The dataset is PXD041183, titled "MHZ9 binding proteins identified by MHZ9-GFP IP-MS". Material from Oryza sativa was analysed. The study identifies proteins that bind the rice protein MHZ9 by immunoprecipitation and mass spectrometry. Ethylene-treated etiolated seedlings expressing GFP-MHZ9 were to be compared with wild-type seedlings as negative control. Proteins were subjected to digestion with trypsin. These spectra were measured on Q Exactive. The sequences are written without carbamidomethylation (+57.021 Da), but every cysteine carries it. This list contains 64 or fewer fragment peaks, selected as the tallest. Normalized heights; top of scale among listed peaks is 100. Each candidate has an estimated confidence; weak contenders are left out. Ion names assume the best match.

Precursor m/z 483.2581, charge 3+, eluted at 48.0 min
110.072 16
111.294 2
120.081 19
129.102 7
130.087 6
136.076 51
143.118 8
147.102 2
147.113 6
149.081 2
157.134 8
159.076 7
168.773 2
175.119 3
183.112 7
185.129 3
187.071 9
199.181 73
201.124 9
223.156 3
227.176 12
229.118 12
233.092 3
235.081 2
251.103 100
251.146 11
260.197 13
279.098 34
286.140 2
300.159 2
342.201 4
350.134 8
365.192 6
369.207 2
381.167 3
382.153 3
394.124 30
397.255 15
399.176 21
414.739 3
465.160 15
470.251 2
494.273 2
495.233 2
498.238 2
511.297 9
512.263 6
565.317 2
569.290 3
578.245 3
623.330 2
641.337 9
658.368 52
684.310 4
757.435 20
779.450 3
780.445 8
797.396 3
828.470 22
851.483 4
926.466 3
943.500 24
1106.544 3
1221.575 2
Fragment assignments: 110.072 immonium H, 120.081 immonium F, 129.102 y1-H2O, 130.087 y1-NH3, 136.076 immonium Y, 147.113 y1, 159.076 int DA-CO, 187.071 int DA, 199.181 a2, 201.124 int LD-CO, 227.176 b2, 229.118 int LD, 251.103 int DY-CO, 260.197 y2, 279.098 int DY, 286.140 int DAV, 342.201 b3, 350.134 int YDA, 365.192 int NHL, 394.124 int DYD, 397.255 y3, 399.176 int FNH, 414.739 y7 2+, 465.160 int DYDA, 494.273 y4-NH3, 511.297 y4, 512.263 int FNHL, 641.337 y5-NH3, 658.368 y5, 757.435 y6, 828.470 y7, 926.466 y8-NH3, 943.500 y8, 1221.575 y10
Likeliest peptide: LLDYDAVFNHLK 0.99
PTMs: none
Formula: C68H102N16O19
Share of listed intensity explained: 85%
Backbone bonds with an ion: 10 of 11
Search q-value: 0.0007
Order not fixed by the main ion series: none